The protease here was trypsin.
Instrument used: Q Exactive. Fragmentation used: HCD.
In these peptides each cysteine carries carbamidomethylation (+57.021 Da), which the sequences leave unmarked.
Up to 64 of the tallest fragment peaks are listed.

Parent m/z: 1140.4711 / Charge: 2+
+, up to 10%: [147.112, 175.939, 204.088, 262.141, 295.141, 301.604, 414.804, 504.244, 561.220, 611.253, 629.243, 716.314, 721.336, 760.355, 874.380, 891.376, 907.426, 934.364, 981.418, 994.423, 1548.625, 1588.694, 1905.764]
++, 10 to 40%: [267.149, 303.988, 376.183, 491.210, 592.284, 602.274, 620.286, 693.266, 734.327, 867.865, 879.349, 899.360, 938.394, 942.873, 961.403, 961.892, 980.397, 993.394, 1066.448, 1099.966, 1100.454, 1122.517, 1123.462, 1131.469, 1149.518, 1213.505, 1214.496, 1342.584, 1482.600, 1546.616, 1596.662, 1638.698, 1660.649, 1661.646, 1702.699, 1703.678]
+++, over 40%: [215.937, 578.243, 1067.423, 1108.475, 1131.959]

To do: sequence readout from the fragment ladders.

The 2+ precursor at m/z 1140.4711 corresponds to a neutral mass of 2278.928 Da.

y series from the C-terminal end, starting value H2O + H+ (19.018):
y1 147.112: +128.094 = K
y2 262.141: +115.029 = D
y3 376.183: +114.042 = N
y4 491.210: +115.027 = D
y5 578.243: +87.033 = S
y6 693.266: +115.023 = D
y7 879.349: +186.083 = W
y8 980.397: +101.048 = T
y9 1067.423: +87.026 = S
y10 1214.496: +147.073 = F
y(n) 1546.616: +332.120 = an open gap
y(n) 1660.649: +114.033 = N
Difference between MH+ and the last y ion: 619.29 = an open gap

Series: b; read from: N-terminus; start: a proton (1.007):
b2 295.141: +294.134 = a gap consistent with F + F
b(n) 620.286: +325.145 = an open gap
b(n) 734.327: +114.041 = N
b(n) 938.394: +204.067 = tentatively G + M(+15.99), order unknown
b(n) 1066.448: +128.054 = Q
b(n) 1213.505: +147.057 = F
b(n) 1702.699: +489.194 = an open gap

So far the sequence reads <gap 294.134><gap 325.145>N<gap 204.067>QFSTWDSDNDK, with masses in place of the unread parts.

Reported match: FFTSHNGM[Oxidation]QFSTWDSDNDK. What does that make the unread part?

Gap 294.134 -> FF (294.137)
Gap 325.145 -> TSH (325.139)
Gap 204.067 -> GM[Oxidation] (204.057)
Whole peptide: calculated 2278.923 Da, measured 2278.928.

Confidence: almost certain, 99%
Fragment assignments:
m/z 1108.475: precursor-CH4SO^2
m/z 578.243: y5
m/z 1067.423: y9
m/z 1131.959: precursor-NH3^2
m/z 693.266: y6
m/z 376.183: y3
m/z 1214.496: y10
m/z 734.327: b6
m/z 1131.469: precursor-H2O^2
m/z 879.349: y7
m/z 980.397: y8
m/z 1546.616: y13
m/z 942.873: y16^2
m/z 491.210: y4
m/z 1213.505: b10
m/z 620.286: b5
m/z 1702.699: b14
m/z 1066.448: b9
m/z 993.394: y17^2
m/z 1661.646: y14+i
m/z 961.403: y17-CH4SO^2
m/z 602.274: b5-H2O
m/z 1638.698: b14-CH4SO
m/z 899.360: y15^2
m/z 1149.518: b10-CH4SO
m/z 267.149: a2
m/z 1660.649: y14
m/z 592.284: a5
m/z 1596.662: y14-CH4SO
m/z 938.394: b8
m/z 262.141: y2
m/z 874.380: b8-CH4SO
m/z 934.364: y16-NH3^2
m/z 295.141: b2
m/z 561.220: y5-NH3
m/z 147.112: y1
m/z 716.314: b6-H2O